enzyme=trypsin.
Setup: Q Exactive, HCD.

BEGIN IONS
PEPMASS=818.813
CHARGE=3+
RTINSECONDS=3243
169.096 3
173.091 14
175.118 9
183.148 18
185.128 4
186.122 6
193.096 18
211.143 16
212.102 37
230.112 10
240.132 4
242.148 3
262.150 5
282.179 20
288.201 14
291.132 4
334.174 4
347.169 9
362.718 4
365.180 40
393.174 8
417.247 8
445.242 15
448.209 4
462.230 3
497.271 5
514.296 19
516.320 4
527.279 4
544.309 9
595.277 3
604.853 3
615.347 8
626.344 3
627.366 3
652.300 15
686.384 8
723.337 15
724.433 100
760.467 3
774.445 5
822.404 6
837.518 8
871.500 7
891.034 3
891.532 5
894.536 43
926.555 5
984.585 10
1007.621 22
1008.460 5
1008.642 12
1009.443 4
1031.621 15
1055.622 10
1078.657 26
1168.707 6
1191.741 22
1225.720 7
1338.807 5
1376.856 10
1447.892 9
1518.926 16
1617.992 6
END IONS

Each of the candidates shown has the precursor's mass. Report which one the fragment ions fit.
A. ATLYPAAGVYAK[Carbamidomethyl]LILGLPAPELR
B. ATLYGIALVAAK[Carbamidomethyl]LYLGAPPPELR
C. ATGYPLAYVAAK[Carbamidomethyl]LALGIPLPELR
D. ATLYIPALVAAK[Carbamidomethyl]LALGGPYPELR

Option C. Number of matched b and y ions: 9 for A, 5 for B, 21 for C and 5 for D.

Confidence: 0.90
Explained peaks: 173.091 b_2; 175.118 y_1; 183.148 int(PL-CO); 185.128 int(LA); 211.143 int(PL); 212.102 b_3-H2O; 230.112 b_3; 242.148 int(VAA); 282.179 int(PLA); 288.201 y_2; 334.174 int(AYV); 362.718 y_6++; 365.180 a_4; 393.174 b_4; 417.247 y_3; 445.242 int(YPLA); 497.271 y_4-NH3; 514.296 y_4; 544.309 int(PLAYV); 615.347 int(PLAYVA); 724.433 y_6; 837.518 y_7; 891.034 y_16++; 891.532 y_16++ 13C; 894.536 y_8; 926.555 y_17++; 1007.621 y_9; 1031.621 y_19++; 1078.657 y_10; 1191.741 y_11; 1376.856 y_12; 1447.892 y_13; 1518.926 y_14; 1617.992 y_15